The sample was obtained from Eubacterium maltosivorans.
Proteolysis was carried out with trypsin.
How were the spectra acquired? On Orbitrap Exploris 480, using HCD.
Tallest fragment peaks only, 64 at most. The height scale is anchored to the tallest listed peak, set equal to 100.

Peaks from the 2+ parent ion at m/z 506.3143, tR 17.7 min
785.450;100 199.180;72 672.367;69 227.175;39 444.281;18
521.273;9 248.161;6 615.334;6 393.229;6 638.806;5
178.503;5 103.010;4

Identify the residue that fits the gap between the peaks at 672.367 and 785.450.
Peak-to-peak difference 113.083; matches leucine or isoleucine (L/I), residue mass 113.084.

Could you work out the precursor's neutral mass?
1010.614 Da = 2 × (m/z − 1.00728).

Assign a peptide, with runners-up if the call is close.
LIIGGNPVTK (prob. 99%)

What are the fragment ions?
248.16 y2 | 444.28 y4 | 672.37 y7 | 785.45 y8 | 393.23 y8++ | 227.18 b2 | 199.18 a2

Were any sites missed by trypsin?
It has none.

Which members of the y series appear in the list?
y2, y4, y7 and y8.

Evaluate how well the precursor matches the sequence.
The mass error is +1.6 ppm, as the calculated m/z is 506.3135.